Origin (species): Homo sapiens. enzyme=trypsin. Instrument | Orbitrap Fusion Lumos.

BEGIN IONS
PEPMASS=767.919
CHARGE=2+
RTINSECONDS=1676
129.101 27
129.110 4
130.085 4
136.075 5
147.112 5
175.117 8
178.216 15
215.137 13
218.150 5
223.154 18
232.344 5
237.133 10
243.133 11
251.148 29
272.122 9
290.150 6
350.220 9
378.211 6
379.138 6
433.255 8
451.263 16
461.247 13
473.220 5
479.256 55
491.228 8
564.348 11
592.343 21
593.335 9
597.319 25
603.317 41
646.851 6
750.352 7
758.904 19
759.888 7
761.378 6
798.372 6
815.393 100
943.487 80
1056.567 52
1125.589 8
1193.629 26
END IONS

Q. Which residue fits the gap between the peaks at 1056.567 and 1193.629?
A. The match is histidine (H): gap 137.062, residue mass 137.059.

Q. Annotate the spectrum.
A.
175.117	y1 +R
603.317	y5
815.393	y7 +PD
943.487	y8 +K
1056.567	y9 +I
1193.629	y10 +H
597.319	y10(2+)
646.851	y11(2+) +V
243.133	b2 +EL
479.256	b4 +VH
592.343	b5 +I
798.372	y7-NH3
461.247	b4-H2O
215.137	a2
451.263	a4
564.348	a5
758.904	precursor-H2O(2+)
223.154	internal HI-CO
237.133	internal VH
251.148	internal HI

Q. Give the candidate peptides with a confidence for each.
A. ELVHIKPDQSNVR (0.99)

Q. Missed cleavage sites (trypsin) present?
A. No missed cleavages.

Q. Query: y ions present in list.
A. y1, y5, y7, y8, y9, y10 and y11.

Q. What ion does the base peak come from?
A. The peak at m/z 815.393 comes from y7, that is, the last 7 residues (PDQSNVR), charge 1+.